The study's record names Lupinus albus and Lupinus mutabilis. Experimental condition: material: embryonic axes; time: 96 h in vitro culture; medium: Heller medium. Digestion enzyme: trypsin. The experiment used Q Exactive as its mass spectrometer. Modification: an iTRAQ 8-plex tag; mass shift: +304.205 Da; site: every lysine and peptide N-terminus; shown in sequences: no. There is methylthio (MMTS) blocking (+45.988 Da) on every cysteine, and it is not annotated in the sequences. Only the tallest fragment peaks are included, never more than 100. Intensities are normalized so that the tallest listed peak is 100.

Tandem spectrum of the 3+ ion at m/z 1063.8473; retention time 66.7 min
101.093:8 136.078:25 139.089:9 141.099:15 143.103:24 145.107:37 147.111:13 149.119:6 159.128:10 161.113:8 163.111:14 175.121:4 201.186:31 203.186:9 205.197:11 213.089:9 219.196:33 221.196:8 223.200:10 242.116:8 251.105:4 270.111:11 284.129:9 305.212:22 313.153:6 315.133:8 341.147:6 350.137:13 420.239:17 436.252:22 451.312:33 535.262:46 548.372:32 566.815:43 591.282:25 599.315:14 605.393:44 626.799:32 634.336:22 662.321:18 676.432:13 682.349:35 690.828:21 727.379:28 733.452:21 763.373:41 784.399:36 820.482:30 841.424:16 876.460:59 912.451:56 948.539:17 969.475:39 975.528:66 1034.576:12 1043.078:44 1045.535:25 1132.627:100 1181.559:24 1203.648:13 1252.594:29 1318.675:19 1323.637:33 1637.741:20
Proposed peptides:
1. MYQGGAGPDVGGAADYADAPSGGSGAGPK, secure
Mods: only the fixed ones; Precursor error: -2.9 ppm; Matched intensity: 33%; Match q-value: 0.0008
Assignments:
imm. Y 136.078
internal GPD 270.111
intact tag 305.212
internal APSG 313.153
internal GAAD 315.133
internal AGPD 341.147
internal ADY 350.137
b1 436.252
y1 451.312
y2 548.372
b2 599.315
y3 605.393
y4 676.432
b3 727.379
y5 733.452
b4 784.399
y6 820.482
b5 841.424
b6 912.451
b7 969.475
b9 1181.559